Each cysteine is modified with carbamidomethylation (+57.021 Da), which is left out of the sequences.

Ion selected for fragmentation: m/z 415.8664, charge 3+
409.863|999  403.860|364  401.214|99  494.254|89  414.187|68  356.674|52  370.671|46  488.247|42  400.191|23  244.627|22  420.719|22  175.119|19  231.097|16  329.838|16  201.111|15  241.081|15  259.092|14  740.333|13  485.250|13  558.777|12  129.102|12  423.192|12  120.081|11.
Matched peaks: 175.119 y1 +R, 401.214 y3 +PE, 201.111 y3^2, 488.247 y4 +S, 244.627 y4^2, 356.674 y6^2 +SH, 420.719 y7^2 +K, 494.254 y8^2 +F, 329.838 y8^3, 558.777 y9^2 +E, 259.092 b2 +EE, 423.192 b7^2, 485.250 y8-18^2, 241.081 b2-18, 740.333 b6-18, 370.671 b6-18^2, 414.187 b7-18^2, 231.097 a2, 409.863 p-18^3, 120.081 immonium F
Candidate: EEFKSHSPER
Assignment confidence: secure
Modified residues: none
Formula: C53H80N16O19
Calculated monoisotopic mass: 1244.5786 Da
Explained intensity: 80%
Bond coverage: 7 of 9
Residues whose order the peaks leave open: S5-H6, P8-E9

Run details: Recorded for this sample: run type: standard. Fragmented by HCD. These are synthetic peptides, not a digest.